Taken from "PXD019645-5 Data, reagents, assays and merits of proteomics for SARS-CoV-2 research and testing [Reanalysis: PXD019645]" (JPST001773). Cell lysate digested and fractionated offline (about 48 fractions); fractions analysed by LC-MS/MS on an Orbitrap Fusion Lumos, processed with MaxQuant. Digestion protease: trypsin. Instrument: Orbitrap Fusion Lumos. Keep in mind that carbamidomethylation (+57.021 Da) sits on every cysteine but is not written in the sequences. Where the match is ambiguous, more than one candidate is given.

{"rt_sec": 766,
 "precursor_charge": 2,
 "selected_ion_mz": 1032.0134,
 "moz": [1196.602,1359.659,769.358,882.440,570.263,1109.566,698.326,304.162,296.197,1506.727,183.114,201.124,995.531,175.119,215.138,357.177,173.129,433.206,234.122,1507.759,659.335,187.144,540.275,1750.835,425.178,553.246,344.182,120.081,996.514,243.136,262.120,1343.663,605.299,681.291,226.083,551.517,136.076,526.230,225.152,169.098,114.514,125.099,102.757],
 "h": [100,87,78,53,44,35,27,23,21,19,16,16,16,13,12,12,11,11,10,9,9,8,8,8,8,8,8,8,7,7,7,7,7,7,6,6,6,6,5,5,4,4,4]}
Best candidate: VTLENFYSNLIAQHEER
Posterior probability: 99%
Close rivals: none in contention
Mods: none
Molecular formula: C91H139N25O30
Error: +0.1 ppm
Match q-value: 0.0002
Assignments: 175.12 is y(1)+ +R, 304.16 is y(2)+ +E, 433.21 is y(3)+ +E, 570.26 is y(4)+ +H, 698.33 is y(5)+ +Q, 769.36 is y(6)+ +A, 882.44 is y(7)+ +I, 995.53 is y(8)+ +L, 1109.57 is y(9)+ +N, 1196.60 is y(10)+ +S, 1359.66 is y(11)+ +Y, 1506.73 is y(12)+ +F, 201.12 is b(2)+ +VT, 553.25 is y(4)-NH3+, 681.29 is y(5)-NH3+, 183.11 is b(2)-H2O+, 296.20 is b(3)-H2O+, 540.28 is b(5)-NH3+, 173.13 is a(2)+, 187.14 is internal TL-CO, 215.14 is internal TL, 234.12 is internal NF-CO, 243.14 is internal LE, 262.12 is internal NF, 344.18 is internal TLE, 357.18 is internal LEN, 120.08 is imm. F, 136.08 is imm. Y